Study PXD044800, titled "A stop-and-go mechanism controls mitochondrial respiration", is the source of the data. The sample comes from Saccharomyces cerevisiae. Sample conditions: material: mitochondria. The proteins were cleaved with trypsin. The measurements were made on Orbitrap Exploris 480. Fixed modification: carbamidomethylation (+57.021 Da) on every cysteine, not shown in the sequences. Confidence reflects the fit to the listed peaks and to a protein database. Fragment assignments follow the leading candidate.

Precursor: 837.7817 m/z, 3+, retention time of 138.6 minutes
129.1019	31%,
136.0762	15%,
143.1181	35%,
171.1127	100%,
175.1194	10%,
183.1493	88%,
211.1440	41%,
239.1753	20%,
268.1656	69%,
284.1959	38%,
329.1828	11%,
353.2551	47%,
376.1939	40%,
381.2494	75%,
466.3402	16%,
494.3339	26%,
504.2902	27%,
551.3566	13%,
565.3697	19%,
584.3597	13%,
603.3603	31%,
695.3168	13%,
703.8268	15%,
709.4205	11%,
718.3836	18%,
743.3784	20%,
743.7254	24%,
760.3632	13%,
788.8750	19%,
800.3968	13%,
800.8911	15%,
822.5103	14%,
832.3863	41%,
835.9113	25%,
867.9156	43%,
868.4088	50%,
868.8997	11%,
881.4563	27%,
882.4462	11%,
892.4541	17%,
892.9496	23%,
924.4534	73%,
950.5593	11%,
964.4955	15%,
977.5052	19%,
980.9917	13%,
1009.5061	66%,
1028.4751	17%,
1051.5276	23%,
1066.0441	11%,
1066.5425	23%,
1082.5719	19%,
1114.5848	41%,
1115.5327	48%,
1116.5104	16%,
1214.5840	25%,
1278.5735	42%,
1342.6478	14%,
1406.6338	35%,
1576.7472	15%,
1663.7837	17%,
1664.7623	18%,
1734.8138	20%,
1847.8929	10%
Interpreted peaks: 175.1194 [y1], 376.1939 [y4], 504.2902 [y5], 603.3603 [y6], 718.3836 [y7], 881.4563 [y8], 1028.4751 [y9], 1278.5735 [y11], 1406.6338 [y12], 703.8268 [y12^2], 760.3632 [y13^2], 1576.7472 [y14], 788.8750 [y14^2], 1663.7837 [y15], 832.3863 [y15^2], 1734.8138 [y16], 867.9156 [y16^2], 1847.8929 [y17], 924.4534 [y17^2], 980.9917 [y18^2], 1009.5061 [y19^2], 1066.0441 [y20^2], 1114.5848 [y21^2], 171.1127 [b2], 284.1959 [b3], 381.2494 [b4], 494.3339 [b5], 551.3566 [b6], 1214.5840 [y11-64], 1342.6478 [y12-64], 695.3168 [y12-17^2], 800.3968 [y15-64^2], 835.9113 [y16-64^2], 892.4541 [y17-64^2], 977.5052 [y19-64^2], 1082.5719 [y21-64^2], 143.1181 [a2], 353.2551 [a4], 466.3402 [a5], 183.1493 [int(LP-28)], 211.1440 [int(LP)], 268.1656 [int(PIG)], 329.1828 [int(IASG)], 565.3697 [int(PIGIIA)], 136.0762 [immonium Y], 800.8911 [y15-64^2+i], 892.9496 [y17-64^2+i], 1066.5425 [y20^2+i]
Peptide: VALPIGIIASGIQYSM(+15.99)YDVKGGSR
Assignment confidence: confident
Precursor error: +1.2 ppm
Matched intensity: 81%
Backbone bonds with an ion: 19 of 23
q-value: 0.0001
Protein match: Prohibitin-1 (PHB1, P40961)
Observed mass: 2510.323 Da